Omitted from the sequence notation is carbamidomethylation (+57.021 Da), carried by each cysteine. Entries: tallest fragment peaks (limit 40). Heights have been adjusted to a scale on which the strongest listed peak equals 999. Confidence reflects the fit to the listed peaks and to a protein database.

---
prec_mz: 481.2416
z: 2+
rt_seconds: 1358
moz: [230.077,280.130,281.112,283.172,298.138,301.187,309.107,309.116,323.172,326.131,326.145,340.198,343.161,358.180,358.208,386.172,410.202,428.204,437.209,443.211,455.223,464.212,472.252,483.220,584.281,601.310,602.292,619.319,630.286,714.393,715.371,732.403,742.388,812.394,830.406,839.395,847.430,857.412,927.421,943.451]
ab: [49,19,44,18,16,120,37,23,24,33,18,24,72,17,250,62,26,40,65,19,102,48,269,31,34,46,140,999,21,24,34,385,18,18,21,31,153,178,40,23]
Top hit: NDIFNGPGK
ID confidence: 0.99
Mass error: +2.2 ppm | Backbone bonds with an ion: 6 of 8 | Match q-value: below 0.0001 | Source protein: TonB-dependent receptor (CCNA_00210, A0A0H3C4Q2) | Location: 215-223 | Measured neutral mass: 960.469 Da | Stretches of unproven order: P7-K9
Annotation: 619.319 -> y6 | 732.403 -> y7 | 472.252 -> y5 | 358.208 -> y4 | 847.430 -> y8 | 602.292 -> y6-NH3 | 301.187 -> y3 | 455.223 -> y5-NH3 | 343.161 -> b3 | 230.077 -> b2 | 715.371 -> y7-NH3 | 326.131 -> b3-NH3 | 340.198 -> y4-H2O | 830.406 -> y8-NH3 | 326.145 -> internal NGPG

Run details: The sample originates from Caulobacter vibrioides NA1000. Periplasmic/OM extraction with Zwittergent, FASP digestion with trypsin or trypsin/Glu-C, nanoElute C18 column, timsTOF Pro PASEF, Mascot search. Conditions of this sample: strain: NA1000; medium: PYE. The digesting enzyme was trypsin. Acquired on timsTOF Pro.